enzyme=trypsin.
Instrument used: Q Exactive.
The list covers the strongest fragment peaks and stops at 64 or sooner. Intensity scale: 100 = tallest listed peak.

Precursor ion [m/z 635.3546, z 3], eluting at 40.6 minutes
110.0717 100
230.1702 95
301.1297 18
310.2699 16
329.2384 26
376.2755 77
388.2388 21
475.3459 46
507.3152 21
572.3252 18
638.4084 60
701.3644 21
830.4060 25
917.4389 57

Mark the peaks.
y1 +K(+229.16) at 376.2755, y2 +V at 475.3459, y3 +Y at 638.4084, y4++ +H at 388.2388, b1 +(+229.16)-V at 329.2384, b3 +NE at 572.3252, b4 +E at 701.3644, b5 +E at 830.4060, b6 +S at 917.4389, int. HY at 301.1297, immonium H at 110.0717, intact tag at 230.1702

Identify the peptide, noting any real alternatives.
(+229.16)-VNEEESLVHYVK(+229.16)
Match confidence: confident

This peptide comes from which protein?
Amine oxidase [flavin-containing] (mao, Q6NSN2), residues 83 to 94.

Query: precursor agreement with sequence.
The calculated m/z equals 635.3558; accordingly, the error equals -1.9 ppm.

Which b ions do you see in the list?
b1, b3, b4, b5 and b6.

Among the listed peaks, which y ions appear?
y1, y2, y3 and y4.